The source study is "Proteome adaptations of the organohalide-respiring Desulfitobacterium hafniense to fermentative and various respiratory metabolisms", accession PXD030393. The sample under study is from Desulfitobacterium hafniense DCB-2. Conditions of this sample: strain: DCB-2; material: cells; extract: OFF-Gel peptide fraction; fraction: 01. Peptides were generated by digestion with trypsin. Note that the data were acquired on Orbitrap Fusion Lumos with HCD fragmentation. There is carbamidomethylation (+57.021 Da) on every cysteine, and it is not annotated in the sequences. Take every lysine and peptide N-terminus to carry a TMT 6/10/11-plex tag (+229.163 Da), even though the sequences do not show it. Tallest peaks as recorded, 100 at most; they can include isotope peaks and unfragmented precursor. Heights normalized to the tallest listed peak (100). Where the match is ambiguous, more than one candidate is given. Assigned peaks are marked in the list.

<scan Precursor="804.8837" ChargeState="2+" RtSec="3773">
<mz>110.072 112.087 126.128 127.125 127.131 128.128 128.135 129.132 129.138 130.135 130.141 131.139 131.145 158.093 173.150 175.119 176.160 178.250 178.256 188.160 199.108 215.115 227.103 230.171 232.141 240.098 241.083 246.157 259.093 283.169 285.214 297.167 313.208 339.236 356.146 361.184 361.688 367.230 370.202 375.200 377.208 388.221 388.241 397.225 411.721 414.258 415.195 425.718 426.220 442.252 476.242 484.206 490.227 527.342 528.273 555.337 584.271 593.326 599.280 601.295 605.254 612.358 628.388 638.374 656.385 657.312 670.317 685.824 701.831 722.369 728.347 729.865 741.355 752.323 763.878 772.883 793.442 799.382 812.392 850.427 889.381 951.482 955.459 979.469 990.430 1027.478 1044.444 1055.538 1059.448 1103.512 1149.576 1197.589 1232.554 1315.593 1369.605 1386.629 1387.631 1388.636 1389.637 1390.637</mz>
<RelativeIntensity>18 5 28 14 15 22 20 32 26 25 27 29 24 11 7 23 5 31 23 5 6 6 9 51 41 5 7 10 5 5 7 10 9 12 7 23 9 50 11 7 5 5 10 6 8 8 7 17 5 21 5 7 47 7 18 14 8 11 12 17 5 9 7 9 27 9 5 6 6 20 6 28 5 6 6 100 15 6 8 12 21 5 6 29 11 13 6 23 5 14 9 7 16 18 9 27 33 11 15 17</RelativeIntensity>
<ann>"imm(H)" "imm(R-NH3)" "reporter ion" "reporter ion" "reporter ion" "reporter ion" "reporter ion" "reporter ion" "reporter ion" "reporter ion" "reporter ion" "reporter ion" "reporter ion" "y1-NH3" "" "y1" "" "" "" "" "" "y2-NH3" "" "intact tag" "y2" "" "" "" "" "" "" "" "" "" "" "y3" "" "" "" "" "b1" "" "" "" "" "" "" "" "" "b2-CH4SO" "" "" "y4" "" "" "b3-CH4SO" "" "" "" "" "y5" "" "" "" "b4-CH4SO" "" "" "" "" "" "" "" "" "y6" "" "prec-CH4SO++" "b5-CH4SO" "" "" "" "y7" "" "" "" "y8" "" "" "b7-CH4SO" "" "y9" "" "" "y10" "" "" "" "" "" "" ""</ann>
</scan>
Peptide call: M[Oxidation]ELTHFDEEGR
P(correct): 0.99
Lower-ranked matches: none
Molecular formula: C65[13C]4H106N17[15N]O24S
Theoretical neutral mass: 1607.7453 Da
Precursor mass error: +4.7 ppm
From protein: Cyclic pyranopterin monophosphate synthase (moaC, B8FNT2)
Residues: 1-11
Protein's organism: Desulfitobacterium hafniense